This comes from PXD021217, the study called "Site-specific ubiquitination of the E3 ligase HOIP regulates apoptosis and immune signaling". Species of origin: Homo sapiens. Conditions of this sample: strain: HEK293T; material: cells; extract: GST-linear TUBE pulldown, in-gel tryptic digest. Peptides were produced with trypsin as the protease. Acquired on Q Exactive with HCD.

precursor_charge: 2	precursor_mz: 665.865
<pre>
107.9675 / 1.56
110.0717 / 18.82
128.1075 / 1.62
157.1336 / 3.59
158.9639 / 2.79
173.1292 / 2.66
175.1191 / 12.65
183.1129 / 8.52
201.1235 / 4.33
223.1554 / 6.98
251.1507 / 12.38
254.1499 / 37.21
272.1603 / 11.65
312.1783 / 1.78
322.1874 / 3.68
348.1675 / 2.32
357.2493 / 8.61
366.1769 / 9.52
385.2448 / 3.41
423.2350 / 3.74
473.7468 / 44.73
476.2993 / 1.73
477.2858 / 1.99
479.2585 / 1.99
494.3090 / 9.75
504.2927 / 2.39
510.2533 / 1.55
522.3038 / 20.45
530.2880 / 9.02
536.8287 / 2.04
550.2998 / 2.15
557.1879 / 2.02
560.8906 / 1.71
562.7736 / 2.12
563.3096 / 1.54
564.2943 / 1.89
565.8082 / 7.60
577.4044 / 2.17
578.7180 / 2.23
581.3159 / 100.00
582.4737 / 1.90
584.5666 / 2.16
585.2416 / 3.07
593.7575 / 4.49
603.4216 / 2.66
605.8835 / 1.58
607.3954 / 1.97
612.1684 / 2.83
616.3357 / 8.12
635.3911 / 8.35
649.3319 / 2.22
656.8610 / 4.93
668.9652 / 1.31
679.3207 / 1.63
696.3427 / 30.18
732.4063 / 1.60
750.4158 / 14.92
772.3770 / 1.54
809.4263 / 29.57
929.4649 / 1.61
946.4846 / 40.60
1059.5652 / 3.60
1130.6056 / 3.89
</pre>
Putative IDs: {"VTAIHIDPATHR": "99%"}
Calculated mass: 1329.7153 Da; Bond coverage: 9 of 11; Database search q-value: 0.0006; Source protein: Fatty acid synthase (FASN, P49327); Residues: 1052-1063; Organism: Homo sapiens
Peak assignments: y1 = 175.1191, y2 = 312.1783, y5 = 581.3159, y6 = 696.3427, y7 = 809.4263, y8 = 946.4846, y8 2+ = 473.7468, y9 = 1059.5652, y9 2+ = 530.2880, y10 = 1130.6056, y10 2+ = 565.8082, y11 2+ = 616.3357, b2 = 201.1235, b3 = 272.1603, b4 = 385.2448, b5 = 522.3038, b6 = 635.3911, b7 = 750.4158, y5-H2O = 563.3096, y5-NH3 = 564.2943, y6-NH3 = 679.3207, y8-NH3 = 929.4649, b2-H2O = 183.1129, b3-H2O = 254.1499, b5-H2O = 504.2927, b7-H2O = 732.4063, a2 = 173.1292, a4 = 357.2493, a5 = 494.3090, a6 = 607.3954, parent-H2O 2+ = 656.8610, int. IH-CO = 223.1554, int. IH = 251.1507, int. AIH = 322.1874, int. HID = 366.1769, int. TAIH = 423.2350, int. IHID = 479.2585, immonium H = 110.0717